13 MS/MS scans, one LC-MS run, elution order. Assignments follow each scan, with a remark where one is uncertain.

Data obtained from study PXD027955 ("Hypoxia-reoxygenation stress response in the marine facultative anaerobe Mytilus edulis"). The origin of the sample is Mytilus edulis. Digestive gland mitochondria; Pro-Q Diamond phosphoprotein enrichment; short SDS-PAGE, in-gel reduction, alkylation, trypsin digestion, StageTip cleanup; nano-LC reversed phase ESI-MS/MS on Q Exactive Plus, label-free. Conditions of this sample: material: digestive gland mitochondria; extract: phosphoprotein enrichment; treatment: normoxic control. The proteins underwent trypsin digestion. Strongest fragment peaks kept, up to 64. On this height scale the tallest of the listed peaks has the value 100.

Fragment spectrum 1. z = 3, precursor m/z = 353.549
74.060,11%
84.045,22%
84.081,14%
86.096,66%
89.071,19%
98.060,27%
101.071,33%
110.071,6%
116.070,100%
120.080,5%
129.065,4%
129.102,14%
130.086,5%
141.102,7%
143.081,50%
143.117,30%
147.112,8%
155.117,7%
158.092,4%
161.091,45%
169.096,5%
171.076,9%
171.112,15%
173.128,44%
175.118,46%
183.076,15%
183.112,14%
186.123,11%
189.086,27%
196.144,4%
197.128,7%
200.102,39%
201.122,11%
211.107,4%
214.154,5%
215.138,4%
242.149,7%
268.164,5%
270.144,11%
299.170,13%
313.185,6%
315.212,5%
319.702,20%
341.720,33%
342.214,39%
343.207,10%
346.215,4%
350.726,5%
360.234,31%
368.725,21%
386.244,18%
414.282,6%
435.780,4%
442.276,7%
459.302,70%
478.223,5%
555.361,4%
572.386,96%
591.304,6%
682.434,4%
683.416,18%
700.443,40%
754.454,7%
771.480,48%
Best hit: STVAQIVK(+57.02)R, high, 90%
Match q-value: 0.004
Labelled peaks: T immonium 74.060, Q-17 immonium 84.045, L/I immonium 86.096, Q immonium 101.071, int(VA-28) 143.117, y1-17 158.092, a2 161.091, b2-18 171.076, int(VA) 171.112, int(TV-28) 173.128, y1 175.118, int(TV-18) 183.112, b2 189.086, int(AQ) 200.102, int(TV) 201.122, int(QI-28) 214.154, int(QI) 242.149, b3-18 270.144, int(VAQ) 299.170, int(AQI) 313.185, y5-17^2 342.214, y2-17 343.207, y5^2 350.726, y2 360.234, y6^2 386.244, y7^2 435.780, y3-17 442.276, y3 459.302, y4-17 555.361, y4 572.386, y5-17 683.416, y5 700.443, y6-17 754.454, y6 771.480

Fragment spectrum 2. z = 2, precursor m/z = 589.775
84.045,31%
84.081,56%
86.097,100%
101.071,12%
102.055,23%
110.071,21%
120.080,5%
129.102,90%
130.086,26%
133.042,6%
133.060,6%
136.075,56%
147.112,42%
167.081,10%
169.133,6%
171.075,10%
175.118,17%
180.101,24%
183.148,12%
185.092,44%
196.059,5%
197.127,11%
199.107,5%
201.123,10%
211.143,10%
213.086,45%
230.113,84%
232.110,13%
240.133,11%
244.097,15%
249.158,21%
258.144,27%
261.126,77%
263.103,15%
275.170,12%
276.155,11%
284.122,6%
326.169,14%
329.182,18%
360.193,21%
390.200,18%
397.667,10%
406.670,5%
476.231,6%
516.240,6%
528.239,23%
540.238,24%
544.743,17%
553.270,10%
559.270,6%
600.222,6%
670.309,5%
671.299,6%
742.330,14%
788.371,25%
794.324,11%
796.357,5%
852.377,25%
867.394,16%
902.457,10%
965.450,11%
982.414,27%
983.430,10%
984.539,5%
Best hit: DPLTQM(+15.99)AEEK selected as M+1, very high, 99%
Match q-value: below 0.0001 | Source protein: SEPT7 (MEDL_45425, A0A8S3TVI5) | Protein's organism: Mytilus edulis
Labelled peaks: E-18 immonium 84.045, K-17 immonium 84.081, L/I immonium 86.097, Q immonium 101.071, E immonium 102.055, y1-18 129.102, y1-17 130.086, y1 147.112, a2 185.092, b2 213.086, y2-18 258.144, y2 276.155, b3 326.169, y4 476.231, y5-64 559.270, y7-64 788.371, y7 852.377, y8 965.450

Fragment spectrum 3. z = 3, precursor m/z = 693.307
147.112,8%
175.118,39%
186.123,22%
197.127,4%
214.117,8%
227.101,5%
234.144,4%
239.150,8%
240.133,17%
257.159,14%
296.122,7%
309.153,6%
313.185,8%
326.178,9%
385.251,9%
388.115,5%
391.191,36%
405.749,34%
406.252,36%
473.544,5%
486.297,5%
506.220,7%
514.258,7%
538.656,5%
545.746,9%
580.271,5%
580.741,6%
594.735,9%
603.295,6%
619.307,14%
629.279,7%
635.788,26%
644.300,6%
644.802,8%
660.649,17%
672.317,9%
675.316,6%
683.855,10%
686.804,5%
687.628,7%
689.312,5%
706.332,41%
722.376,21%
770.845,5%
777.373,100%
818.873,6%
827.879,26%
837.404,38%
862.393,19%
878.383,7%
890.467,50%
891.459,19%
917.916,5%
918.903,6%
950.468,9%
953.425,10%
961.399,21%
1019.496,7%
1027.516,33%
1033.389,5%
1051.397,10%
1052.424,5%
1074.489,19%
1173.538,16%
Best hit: KQS(+79.97)PEGSQEHLASIDTDR, high, 95%
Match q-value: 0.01
Labelled peaks: y1 175.118, int(PE) 227.101, b2-18 239.150, b2-17 240.133, b2 257.159, b3-98 326.178, y3 391.191, y4 506.220, y9^2 514.258, b10-98^2 545.746, b10^2 594.735, y5 619.307, p-98^3 660.649, b12^2 686.804, p-17^3 687.628, y6-17 689.312, y6 706.332, y14-17^2 770.845, y7 777.373, y15-18^2 818.873, y15^2 827.879, y16-98^2 862.393, y8 890.467, b9-98 953.425, y9 1027.516, b9-18 1033.389, b9 1051.397

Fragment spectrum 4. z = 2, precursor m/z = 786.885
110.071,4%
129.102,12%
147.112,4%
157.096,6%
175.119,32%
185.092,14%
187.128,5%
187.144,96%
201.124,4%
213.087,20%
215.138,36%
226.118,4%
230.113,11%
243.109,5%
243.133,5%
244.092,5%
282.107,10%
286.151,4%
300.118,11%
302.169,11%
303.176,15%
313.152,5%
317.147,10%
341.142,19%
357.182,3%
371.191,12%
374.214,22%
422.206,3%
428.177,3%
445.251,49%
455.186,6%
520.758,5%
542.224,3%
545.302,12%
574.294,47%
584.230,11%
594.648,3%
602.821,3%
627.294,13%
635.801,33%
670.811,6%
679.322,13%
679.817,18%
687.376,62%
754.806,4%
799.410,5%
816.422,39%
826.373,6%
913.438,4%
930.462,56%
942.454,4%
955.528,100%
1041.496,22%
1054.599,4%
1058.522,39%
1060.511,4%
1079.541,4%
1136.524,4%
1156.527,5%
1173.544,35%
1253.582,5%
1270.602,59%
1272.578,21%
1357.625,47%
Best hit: TISPDQNELEAAQR selected as M+1, very high, 99%
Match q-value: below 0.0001 | Source protein: KPNB1 (MEDL_46187, A0A8S3TQ48) | Protein's organism: Mytilus edulis
Labelled peaks: int(SP-28) 157.096, y1 175.119, int(SP) 185.092, a2 187.144, int(IS) 201.124, int(PD) 213.087, b2 215.138, int(QN) 243.109, int(EL) 243.133, int(DQ) 244.092, int(SPD-18) 282.107, y2-17 286.151, int(SPD) 300.118, b3 302.169, y2 303.176, int(PDQ) 341.142, y3 374.214, int(SPDQ) 428.177, y4 445.251, int(PDQN) 455.186, y9-18^2 520.758, y5 574.294, int(PDQNE) 584.230, y11-17^2 627.294, y11^2 635.801, y12-17^2 670.811, y12^2 679.322, y6 687.376, y7 816.422, y8-17 913.438, y8 930.462, y9-17 1041.496, y9 1058.522, y10-17 1156.527, y10 1173.544, y11-17 1253.582, y11 1270.602, y12 1357.625

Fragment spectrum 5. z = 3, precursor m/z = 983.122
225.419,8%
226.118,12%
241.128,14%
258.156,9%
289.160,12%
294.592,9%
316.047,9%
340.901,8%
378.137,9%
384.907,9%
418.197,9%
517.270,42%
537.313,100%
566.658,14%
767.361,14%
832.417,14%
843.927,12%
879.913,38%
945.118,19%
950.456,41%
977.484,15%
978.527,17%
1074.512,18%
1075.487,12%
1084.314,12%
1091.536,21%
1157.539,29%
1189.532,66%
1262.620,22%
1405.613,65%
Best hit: TRPVT(+79.97)PEVDNPQKSEDQNSLDVENR, high, 95%
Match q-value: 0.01 | Source protein: non-specific serine/threonine protein kinase (MEDL_40619, A0A8S3TA27) | Protein's organism: Mytilus edulis
Labelled peaks: int(PQ) 226.118, b2-17 241.128, b2 258.156, y2 289.160, y3 418.197, y4 517.270, b5-98 537.313, y13^2 767.361, y7 832.417, b15^2 879.913, p-98^3 950.456, y9 1074.512, b9 1075.487, b10-98 1091.536, b10 1189.532, y12 1405.613

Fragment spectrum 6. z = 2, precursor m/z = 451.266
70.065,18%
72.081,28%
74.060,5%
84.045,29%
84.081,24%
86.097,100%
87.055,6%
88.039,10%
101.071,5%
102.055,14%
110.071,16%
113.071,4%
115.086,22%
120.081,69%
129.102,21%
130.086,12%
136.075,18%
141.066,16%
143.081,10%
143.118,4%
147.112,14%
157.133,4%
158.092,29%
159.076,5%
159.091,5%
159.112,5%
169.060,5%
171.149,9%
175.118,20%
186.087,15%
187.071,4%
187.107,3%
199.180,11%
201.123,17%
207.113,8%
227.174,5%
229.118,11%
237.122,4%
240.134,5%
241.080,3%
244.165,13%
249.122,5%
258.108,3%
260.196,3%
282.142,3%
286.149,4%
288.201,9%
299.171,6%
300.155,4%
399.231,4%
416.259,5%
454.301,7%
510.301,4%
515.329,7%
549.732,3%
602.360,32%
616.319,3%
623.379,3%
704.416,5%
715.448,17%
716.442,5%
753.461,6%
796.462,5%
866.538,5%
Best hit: NALSVLQR selected as M+1, very high, 99%
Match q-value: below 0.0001 | Source protein: Exocyst complex component 2 (MEDL_49799, A0A8S3U1K5) | Protein's organism: Mytilus edulis
Labelled peaks: V immonium 72.081, Q-17 immonium 84.045, L/I immonium 86.097, a1 87.055, Q immonium 101.071, a2 158.092, b2-17 169.060, y1 175.118, b2 186.087, b3-17 282.142, y2-17 286.149, b3 299.171, y3-17 399.231, y3 416.259, y4 515.329, y5 602.360, y6 715.448

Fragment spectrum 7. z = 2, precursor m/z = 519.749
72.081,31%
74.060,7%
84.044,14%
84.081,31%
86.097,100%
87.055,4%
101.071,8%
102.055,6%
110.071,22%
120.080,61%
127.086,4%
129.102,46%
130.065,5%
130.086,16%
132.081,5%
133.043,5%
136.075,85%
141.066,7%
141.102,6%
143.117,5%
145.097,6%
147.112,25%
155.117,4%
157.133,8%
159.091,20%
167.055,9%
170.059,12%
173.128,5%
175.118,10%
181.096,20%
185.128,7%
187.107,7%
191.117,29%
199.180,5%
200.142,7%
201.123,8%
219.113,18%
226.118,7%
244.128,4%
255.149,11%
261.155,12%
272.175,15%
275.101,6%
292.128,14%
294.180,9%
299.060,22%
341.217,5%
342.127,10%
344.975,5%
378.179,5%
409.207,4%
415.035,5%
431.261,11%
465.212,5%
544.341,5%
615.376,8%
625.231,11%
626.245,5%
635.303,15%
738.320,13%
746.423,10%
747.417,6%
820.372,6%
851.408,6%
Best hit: WLIC(+57.02)SC(+57.02)AK selected as M+1, high, 95%
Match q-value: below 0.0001
Labelled peaks: K-17 immonium 84.081, L/I immonium 86.097, y1-18 129.102, y1-17 130.086, C(cam) immonium 133.043, y1 147.112, W immonium 159.091, y2-17 201.123, a2 272.175, y3 378.179, y4 465.212, y5 625.231, y6 738.320, y7 851.408

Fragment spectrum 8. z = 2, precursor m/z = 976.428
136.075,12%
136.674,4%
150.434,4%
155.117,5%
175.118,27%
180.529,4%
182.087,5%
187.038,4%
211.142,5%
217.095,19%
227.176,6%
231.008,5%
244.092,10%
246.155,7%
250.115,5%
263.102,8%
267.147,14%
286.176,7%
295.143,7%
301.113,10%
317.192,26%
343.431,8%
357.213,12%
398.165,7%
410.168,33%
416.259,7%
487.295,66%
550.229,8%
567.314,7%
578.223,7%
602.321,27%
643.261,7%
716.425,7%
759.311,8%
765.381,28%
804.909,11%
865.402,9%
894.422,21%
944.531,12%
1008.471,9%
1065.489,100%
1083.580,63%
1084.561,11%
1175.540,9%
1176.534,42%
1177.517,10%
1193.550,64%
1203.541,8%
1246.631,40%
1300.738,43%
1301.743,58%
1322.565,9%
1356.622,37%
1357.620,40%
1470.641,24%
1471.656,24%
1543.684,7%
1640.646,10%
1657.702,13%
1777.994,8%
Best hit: FFDAN(+0.98)YQGNEYDAVAAR, high, 95%
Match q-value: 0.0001 | Source protein: Microtubule-associated protein RP/EB family member 1 (MEDL_23786, A0A8S3RY54) | Protein's organism: Mytilus edulis
Labelled peaks: Y immonium 136.075, y1 175.118, int(NE) 244.092, y2 246.155, int(FD) 263.102, a2 267.147, b2 295.143, int(GNE) 301.113, y3 317.192, b3 410.168, y4 416.259, y5 487.295, b5-18 578.223, y6 602.321, y7 765.381, y8 894.422, y9 1008.471, y10 1065.489, y11-18 1175.540, y11-17 1176.534, y11 1193.550, y12 1356.622, y12 13C 1357.620, y15 1657.702

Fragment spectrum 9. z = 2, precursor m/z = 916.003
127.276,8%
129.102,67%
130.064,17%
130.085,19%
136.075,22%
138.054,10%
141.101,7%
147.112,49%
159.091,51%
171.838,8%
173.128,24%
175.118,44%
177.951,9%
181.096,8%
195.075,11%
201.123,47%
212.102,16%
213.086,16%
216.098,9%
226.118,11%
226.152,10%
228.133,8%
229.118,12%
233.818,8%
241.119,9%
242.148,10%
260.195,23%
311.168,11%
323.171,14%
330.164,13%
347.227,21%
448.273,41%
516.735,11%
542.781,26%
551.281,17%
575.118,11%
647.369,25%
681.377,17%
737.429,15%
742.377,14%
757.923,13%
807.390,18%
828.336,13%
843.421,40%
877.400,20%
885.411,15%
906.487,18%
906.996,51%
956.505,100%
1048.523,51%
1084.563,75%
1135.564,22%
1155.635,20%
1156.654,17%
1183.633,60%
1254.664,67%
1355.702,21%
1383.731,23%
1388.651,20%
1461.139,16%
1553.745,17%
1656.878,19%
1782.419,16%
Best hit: EIDRDTLIQVAQTSLK selected as M+1, very high, 99%
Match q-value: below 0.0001 | Source protein: CCT6 (MEDL_17464, A0A8S3R0A9) | Protein's organism: Mytilus edulis
Labelled peaks: y1-18 129.102, y1-17 130.085, y1 147.112, int(SL-28) 173.128, int(SL) 201.123, int(QV) 228.133, int(ID) 229.118, int(IQ) 242.148, y2 260.195, a3 330.164, y3 347.227, y4 448.273, b9^2 542.781, y6 647.369, b13^2 742.377, b7 843.421, p-18^2 906.487, p-17^2 906.996, b8 956.505, b9 1084.563, a10 1155.635, b10 1183.633, b11 1254.664

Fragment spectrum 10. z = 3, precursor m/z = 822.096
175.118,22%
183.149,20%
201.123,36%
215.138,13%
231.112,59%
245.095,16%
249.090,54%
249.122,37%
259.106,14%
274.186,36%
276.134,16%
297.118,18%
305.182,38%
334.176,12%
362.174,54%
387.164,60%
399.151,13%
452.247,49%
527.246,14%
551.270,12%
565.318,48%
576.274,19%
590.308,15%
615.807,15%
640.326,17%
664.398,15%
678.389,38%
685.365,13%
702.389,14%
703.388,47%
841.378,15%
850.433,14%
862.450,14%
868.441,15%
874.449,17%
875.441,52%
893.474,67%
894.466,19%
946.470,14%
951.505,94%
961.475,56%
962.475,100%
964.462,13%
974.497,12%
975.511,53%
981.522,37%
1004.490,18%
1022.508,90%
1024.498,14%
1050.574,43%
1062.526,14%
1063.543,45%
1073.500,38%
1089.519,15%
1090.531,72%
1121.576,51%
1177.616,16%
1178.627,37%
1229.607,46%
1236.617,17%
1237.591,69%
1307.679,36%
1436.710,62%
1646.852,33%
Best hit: M(+15.99)TIVEIKDPDAIVEGGDVLFTGK selected as M+1, high, 90%
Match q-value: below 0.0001 | Source protein: DDAH (MEDL_20043, A0A8S3RFL5) | Protein's organism: Mytilus edulis
Labelled peaks: b2 249.090, y3 305.182, a3 334.176, b3 362.174, int(DPDA) 399.151, y4 452.247, y6 664.398, b6-18 685.365, y9 893.474, y10-18 1004.490, y10 1022.508, y11 1121.576, b11 1229.607

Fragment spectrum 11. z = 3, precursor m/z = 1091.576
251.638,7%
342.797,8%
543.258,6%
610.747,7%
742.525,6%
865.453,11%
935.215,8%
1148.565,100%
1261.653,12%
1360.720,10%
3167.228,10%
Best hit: EIYEPKPVLLSVEGIDEVIPADSWSTTKR selected as M+1, low, 60%
Labelled peaks: y7 865.453, y10 1148.565, y11 1261.653, y12 1360.720

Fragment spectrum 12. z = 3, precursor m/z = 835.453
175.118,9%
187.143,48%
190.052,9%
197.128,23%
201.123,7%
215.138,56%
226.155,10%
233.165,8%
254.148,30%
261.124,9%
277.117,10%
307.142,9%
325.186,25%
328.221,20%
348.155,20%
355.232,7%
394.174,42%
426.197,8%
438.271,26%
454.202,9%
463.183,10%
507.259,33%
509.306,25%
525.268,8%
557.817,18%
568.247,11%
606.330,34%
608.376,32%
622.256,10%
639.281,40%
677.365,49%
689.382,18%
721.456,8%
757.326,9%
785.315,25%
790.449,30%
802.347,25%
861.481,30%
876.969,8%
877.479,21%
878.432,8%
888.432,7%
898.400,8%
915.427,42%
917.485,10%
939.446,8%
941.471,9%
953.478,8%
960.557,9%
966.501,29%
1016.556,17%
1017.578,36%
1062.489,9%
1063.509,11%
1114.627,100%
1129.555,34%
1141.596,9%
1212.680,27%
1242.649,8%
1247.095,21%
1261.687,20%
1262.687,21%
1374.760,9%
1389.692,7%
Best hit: TLIPGQGNNAYIFPGVALAVISC(+57.02)K selected as M+1, very high, 99%
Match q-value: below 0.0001 | Source protein: E1.1.1.40 (MEDL_27420, A0A8S3RWZ8) | Protein's organism: Mytilus edulis
Labelled peaks: a2 187.143, b2-18 197.128, int(IS) 201.123, b2 215.138, int(PGV) 254.148, y2 307.142, int(PGVA) 325.186, b3 328.221, int(VALA) 355.232, y3 394.174, int(PGVAL) 438.271, int(PGQGN) 454.202, y4 507.259, int(PGVALA) 509.306, y11^2 557.817, int(PGQGNN) 568.247, y5 606.330, y6 677.365, y7 790.449, y8 861.481, b9-17 878.432, y9 960.557, b10 966.501, y10 1017.578, y11 1114.627, b11 1129.555, b12 1242.649, y12 1261.687, y12 13C 1262.687, y13 1374.760, b13 1389.692

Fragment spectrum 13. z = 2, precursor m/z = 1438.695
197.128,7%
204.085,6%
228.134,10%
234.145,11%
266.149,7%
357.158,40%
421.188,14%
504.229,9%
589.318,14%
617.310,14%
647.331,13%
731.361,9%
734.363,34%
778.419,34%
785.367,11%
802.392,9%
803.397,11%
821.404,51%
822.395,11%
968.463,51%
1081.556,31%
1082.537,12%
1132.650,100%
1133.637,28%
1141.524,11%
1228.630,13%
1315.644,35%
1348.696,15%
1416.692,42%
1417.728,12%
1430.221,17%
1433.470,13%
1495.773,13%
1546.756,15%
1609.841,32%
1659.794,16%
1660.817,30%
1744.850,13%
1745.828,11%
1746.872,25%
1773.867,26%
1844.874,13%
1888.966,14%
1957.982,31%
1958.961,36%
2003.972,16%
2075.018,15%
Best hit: SDVPVC(+57.02)FLNALNETSFLFSSGNEISK selected as M+1, moderate, 70% or SDVPVC(+57.02)FLN(+0.98)ALNETSFLFSSGNEISK, very low, 10% or SDVPVC(+57.02)FLNALN(+0.98)ETSFLFSSGNEISK, very low, 10%
Deamidation and a 13C precursor both add about 1 Da.
Source protein: Uncharacterized protein (MEDL_53270, A0A8S3UF80) | Protein's organism: Mytilus edulis
Labelled peaks for the leading candidate: y2 234.145, int(PVC(+57.02)) 357.158, int(C(+57.02)FL) 421.188, int(PVC(+57.02)F) 504.229, int(PVC(+57.02)FL) 617.310, y6 647.331, int(PVC(+57.02)FLN) 731.361, y7 734.363, y8-18 803.397, y8 821.404, y9 968.463, y10 1081.556, y11 1228.630, y12 1315.644, y13 1416.692, y15 1659.794, y18 1957.982